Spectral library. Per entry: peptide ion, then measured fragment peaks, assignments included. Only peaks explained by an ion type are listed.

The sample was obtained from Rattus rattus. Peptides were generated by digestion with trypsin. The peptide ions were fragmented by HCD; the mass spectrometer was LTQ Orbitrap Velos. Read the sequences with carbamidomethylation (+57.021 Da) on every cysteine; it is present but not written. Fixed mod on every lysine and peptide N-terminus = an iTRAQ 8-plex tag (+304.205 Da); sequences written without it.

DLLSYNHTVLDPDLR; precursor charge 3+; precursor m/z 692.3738
(110.071,0.41) imm(H)
(112.087,0.02) imm(R-NH3)
(136.076,0.14) imm(Y)
(158.092,0.05) y1-NH3
(173.129,0.03) internal-LS-CO
(175.119,0.21) y1
(183.113,0.01) internal-LS-H2O
(185.092,0.01) internal-DP-CO
(193.109,0.02) y3-H2O^2
(201.124,0.05) internal-LS
(213.087,0.07) internal-DP
(221.103,0.02) internal-HT-H2O
(224.114,0.02) internal-NH-CO
(229.119,0.02) internal-LD
(239.114,0.03) internal-HT
(252.109,0.03) internal-NH
(271.177,0.07) y2-NH3
(288.203,1.00) y2
(305.210,0.01) tag ion
(326.172,0.02) internal-LDP
(328.114,0.03) internal-DPD
(386.203,0.02) y3-NH3
(420.237,0.39) b1
(483.257,0.05) y4-NH3
(500.283,0.34) y4
(505.326,0.04) a2
(533.320,0.19) b2
(565.791,0.02) b7-NH3^2
(574.306,0.01) b7^2
(615.823,0.03) b8-H2O^2
(618.409,0.03) a3
(646.405,0.12) b3
(705.444,0.01) a4
(715.426,0.11) b4-H2O
(728.396,0.02) y6
(733.437,0.09) b4
(827.460,0.03) y7
(868.513,0.02) a5
(878.492,0.03) b5-H2O
(896.500,0.03) b5
(928.506,0.03) y8
(982.549,0.01) a6
(1010.542,0.09) b6
Chance of being right: 99%

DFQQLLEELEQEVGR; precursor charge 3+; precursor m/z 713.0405
(101.071,0.16) imm(Q)
(102.055,0.10) imm(E)
(112.087,0.03) imm(R-NH3)
(158.093,0.07) y1-NH3
(175.119,0.17) y1
(199.180,0.06) internal-LL-CO
(215.114,0.07) y2-NH3
(215.139,0.13) internal-LE-CO
(225.124,0.03) internal-LE-H2O
(227.174,0.03) internal-LL
(232.141,0.36) y2
(240.098,0.18) internal-EQ-H2O
(241.082,0.10) internal-EE-H2O
(243.134,0.25) internal-LE
(257.123,0.03) internal-QQ
(258.109,0.16) internal-EQ
(259.093,0.14) internal-EE
(276.135,0.10) internal-FQ
(285.653,0.03) y5-H2O^2
(305.212,0.04) tag ion
(314.180,0.04) y3-NH3
(331.209,0.26) y3
(354.164,0.06) internal-LEE-H2O
(369.143,0.05) internal-EQE-H2O
(371.190,0.04) internal-LEQ
(372.175,0.08) internal-LEE
(387.156,0.04) internal-EQE
(404.193,0.03) internal-FQQ
(420.237,0.73) b1
(442.237,0.03) y4-H2O
(460.251,0.18) y4
(500.234,0.04) internal-ELEQ
(539.308,0.07) a2
(567.305,0.40) b2
(570.302,0.05) y5-H2O
(571.283,0.09) y5-NH3
(588.311,0.32) y5
(667.370,0.05) a3
(695.362,0.54) b3
(699.342,0.08) y6-H2O
(717.352,0.45) y6
(795.428,0.12) a4
(806.396,0.04) b4-NH3
(823.422,1.00) b4
(830.436,0.31) y7
(908.512,0.08) a5
(919.488,0.04) b5-NH3
(936.508,0.48) b5
(941.468,0.05) y8-H2O
(959.482,0.21) y8
(1049.590,0.17) b6
(1070.512,0.08) y9-H2O
(1071.509,0.09) y9-NH3
(1088.523,0.25) y9
(1178.637,0.10) b7
(1201.609,0.12) y10
Chance of being right: 99%

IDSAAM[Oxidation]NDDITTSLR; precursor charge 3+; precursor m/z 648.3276
(158.092,0.15) y1-NH3
(175.119,1.00) y1
(201.123,0.12) internal-SL
(262.084,0.12) internal-M[Oxidation]N
(271.177,0.19) y2-NH3
(288.201,0.12) y2
(305.208,0.15) tag ion
(333.116,0.08) internal-AM[Oxidation]N
(337.191,0.14) y6-NH3^2
(345.105,0.08) internal-NDD
(358.204,0.06) y3-NH3
(375.231,0.14) y3
(390.293,0.08) a1
(418.293,0.50) b1
(458.276,0.10) y4-H2O
(476.283,0.26) y4
(533.319,0.73) b2
(559.320,0.09) y5-H2O
(577.330,0.81) y5
(602.341,0.24) b3-H2O
(620.351,0.44) b3
(663.395,0.15) a4
(672.387,0.07) y6-H2O
(673.376,0.30) b4-H2O
(690.411,0.46) y6
(691.387,0.74) b4
(744.421,0.08) b5-H2O
(762.425,0.76) b5
(787.442,0.06) y7-H2O
(805.441,0.51) y7
(902.443,0.06) y8-H2O
(909.461,0.15) b6
(920.469,0.18) y8
(1034.510,0.29) y9
Chance of being right: 99%